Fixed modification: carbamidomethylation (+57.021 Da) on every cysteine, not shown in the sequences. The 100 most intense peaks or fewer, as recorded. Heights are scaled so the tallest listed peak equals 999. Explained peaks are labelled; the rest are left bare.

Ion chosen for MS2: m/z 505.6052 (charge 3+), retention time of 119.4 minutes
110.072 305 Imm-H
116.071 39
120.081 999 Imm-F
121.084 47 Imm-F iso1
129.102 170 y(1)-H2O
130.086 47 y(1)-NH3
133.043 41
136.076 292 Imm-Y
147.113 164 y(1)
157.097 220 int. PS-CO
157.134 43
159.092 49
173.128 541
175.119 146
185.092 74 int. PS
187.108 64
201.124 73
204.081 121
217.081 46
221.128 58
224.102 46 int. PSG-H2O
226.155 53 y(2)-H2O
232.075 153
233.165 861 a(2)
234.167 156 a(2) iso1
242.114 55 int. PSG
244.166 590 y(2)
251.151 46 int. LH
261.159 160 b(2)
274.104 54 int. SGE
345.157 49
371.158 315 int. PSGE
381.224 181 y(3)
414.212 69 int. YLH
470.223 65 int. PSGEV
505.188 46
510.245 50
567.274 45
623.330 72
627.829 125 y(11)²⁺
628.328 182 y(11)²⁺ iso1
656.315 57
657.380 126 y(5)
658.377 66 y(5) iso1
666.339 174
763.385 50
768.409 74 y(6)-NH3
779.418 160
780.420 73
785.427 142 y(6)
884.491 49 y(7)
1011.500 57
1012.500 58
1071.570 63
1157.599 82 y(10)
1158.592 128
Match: IFPSGEVQYLHPK
Est. probability: 0.99
Lower-ranked matches: none
Modifications: none
Intensity explained: 70%
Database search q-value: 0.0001
Measured neutral mass: 1513.794 Da

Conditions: Peptides were generated by digestion with trypsin. Instrument for these spectra: Q Exactive.